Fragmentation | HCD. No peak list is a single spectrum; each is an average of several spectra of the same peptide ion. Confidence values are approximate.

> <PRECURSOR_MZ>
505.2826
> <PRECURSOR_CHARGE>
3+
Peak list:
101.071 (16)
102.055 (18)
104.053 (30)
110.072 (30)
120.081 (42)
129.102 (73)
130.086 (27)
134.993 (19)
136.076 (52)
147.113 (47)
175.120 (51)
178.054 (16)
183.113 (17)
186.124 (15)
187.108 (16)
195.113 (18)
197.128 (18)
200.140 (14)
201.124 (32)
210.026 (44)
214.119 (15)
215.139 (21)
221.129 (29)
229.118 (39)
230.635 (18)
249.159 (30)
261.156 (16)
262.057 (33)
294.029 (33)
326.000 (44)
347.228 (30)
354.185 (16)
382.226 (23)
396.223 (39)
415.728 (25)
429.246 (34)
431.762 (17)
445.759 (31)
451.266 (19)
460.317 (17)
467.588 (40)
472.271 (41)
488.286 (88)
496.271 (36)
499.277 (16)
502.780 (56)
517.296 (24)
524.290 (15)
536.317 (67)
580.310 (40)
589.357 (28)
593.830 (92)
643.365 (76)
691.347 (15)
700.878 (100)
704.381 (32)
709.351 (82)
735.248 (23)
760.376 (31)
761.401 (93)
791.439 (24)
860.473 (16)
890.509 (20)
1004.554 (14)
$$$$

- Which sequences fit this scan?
  LDVDKLGALEERR
Match probability: 0.99

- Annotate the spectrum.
  102.055 → E immonium
175.120 → y1
201.124 → a2
229.118 → b2
230.635 → y3^2+
396.223 → y10^3+
415.728 → y7^2+
429.246 → y11^3+
467.588 → y12^3+
472.271 → y8^2+
499.277 → p-18^3+
536.317 → y9^2+
593.830 → y10^2+
643.365 → y11^2+
700.878 → y12^2+